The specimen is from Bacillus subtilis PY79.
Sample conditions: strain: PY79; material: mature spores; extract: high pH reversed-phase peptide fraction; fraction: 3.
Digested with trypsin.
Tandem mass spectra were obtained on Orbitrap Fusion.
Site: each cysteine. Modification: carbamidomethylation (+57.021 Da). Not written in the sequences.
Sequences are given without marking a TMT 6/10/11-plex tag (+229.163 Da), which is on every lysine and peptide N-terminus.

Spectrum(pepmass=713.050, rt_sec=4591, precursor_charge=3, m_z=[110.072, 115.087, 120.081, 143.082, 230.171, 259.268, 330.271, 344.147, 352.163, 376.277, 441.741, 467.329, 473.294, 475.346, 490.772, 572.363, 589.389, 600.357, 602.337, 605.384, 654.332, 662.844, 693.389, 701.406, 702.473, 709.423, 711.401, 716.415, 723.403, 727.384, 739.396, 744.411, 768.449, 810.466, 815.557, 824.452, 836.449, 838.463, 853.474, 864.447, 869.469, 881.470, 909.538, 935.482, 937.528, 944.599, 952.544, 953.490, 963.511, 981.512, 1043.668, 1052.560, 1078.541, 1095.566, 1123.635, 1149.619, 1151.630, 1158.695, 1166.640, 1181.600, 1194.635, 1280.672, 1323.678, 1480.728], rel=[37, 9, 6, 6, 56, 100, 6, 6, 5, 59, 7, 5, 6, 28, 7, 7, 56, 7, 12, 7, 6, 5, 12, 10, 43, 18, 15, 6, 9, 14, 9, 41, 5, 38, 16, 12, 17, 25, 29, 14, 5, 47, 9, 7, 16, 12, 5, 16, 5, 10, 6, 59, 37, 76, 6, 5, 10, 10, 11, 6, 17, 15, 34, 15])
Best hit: HNLEEQFEIYTQK (prob. 30%)
Observed mass: 2136.128 Da
Interpreted peaks:
ion	m/z
imm. H	110.072
imm. F	120.081
cleaved tag	230.171
y1	376.277
y3	605.384
b4	723.403
y4	768.449